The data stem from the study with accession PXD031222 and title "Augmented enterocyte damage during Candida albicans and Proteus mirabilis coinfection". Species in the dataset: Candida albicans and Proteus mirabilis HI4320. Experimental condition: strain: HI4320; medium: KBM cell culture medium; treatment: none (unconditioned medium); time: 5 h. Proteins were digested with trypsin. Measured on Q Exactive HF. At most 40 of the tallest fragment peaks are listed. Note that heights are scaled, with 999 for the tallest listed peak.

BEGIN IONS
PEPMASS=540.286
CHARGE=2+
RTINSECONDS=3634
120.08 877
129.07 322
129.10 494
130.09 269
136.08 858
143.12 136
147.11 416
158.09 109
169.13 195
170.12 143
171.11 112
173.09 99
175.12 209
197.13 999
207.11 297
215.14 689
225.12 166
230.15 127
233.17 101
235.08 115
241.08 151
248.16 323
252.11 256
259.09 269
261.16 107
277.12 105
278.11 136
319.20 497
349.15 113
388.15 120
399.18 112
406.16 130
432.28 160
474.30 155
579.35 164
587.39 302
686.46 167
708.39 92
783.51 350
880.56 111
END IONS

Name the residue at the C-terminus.
K = lysine.

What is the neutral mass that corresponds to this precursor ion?
Evaluating 2 × (m/z − 1.00728) gives 1078.557 Da.

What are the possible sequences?
EIEEFLATK
P(correct): 98%
Other possibilities: none found

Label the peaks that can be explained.
ion	m/z
imm. F	120.08
a2	215.14
y3	319.20
y1-H2O	129.10
y1	147.11
y2	248.16
y1-NH3	130.09
b2-H2O	225.12
y5	579.35
y4	432.28
internal EEF	406.16
y2-H2O	230.15
internal EEF-H2O	388.15
y6	708.39
Further peaks fit a co-eluting peptide: AEPPVIVISR (2+), giving y1 175.12, y4 474.30, y5 587.39, y6 686.46, y7 783.51, y8 880.56